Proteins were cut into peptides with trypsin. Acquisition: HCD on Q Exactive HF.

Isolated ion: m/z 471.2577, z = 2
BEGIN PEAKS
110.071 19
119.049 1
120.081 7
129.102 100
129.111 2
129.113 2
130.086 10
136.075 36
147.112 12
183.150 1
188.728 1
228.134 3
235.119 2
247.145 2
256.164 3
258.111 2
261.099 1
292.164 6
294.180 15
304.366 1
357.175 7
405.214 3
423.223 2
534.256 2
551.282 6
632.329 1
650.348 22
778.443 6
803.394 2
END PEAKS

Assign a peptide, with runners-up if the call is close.
YKVQEFK, 0.99

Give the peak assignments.
Imm-F (120.081), y1-H2O (129.102), y1-NH3 (130.086), Imm-Y (136.075), y1 (147.112), internal-VQ (228.134), b2 (292.164), y2 (294.180), internal-VQE (357.175), y3-H2O (405.214), y3 (423.223), y4-NH3 (534.256), y4 (551.282), y5 (650.348), y6 (778.443)

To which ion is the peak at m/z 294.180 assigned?
m/z 294.180 is due to y2, that is, the last 2 residues (FK), charge 1+.

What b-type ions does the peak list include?
b2.